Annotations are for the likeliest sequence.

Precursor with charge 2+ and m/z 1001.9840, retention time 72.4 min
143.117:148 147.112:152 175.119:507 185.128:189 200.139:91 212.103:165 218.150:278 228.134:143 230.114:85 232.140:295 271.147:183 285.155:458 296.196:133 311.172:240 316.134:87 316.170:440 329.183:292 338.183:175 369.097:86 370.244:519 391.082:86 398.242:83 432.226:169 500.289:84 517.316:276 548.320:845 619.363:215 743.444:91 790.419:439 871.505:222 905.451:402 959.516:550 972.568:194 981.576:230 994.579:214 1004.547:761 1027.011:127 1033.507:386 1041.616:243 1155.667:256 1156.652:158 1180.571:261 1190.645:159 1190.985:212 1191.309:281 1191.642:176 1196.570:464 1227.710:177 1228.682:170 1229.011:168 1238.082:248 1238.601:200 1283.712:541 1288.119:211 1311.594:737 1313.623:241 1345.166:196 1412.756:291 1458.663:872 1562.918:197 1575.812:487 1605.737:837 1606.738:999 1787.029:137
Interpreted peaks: [(175.119, "y1 +R"), (338.183, "y2 +Y"), (548.320, "y4 +PL"), (619.363, "y5 +A"), (790.419, "y7 +GN"), (905.451, "y8 +D"), (1033.507, "y9 +Q"), (1196.570, "y10 +Y"), (1311.594, "y11 +D"), (1458.663, "y12 +F"), (1605.737, "y13 +F"), (228.134, "b3 +GIG"), (285.155, "b4 +G"), (398.242, "b5 +I"), (143.117, "a2"), (200.139, "a3"), (370.244, "a5"), (1606.738, "y13 13C")]
First choice: GIGGIFFDYQDGNAPLYR, 99%
Backbone bonds with an ion: 13 of 17
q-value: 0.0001
Protein match: Oxygen-dependent coproporphyrinogen-III oxidase (hemF, P72848)
Location: 193-210
Residues whose order the peaks leave open: G1-G3, G12-N13, P15-L16

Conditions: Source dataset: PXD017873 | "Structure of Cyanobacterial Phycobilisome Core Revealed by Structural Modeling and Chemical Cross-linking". Derived from Synechocystis sp. PCC 6803 substr. GT-S. Sample details: treatment: BS3 chemical cross-linking. Enzyme: trypsin. The mass spectrometer was Q Exactive HF.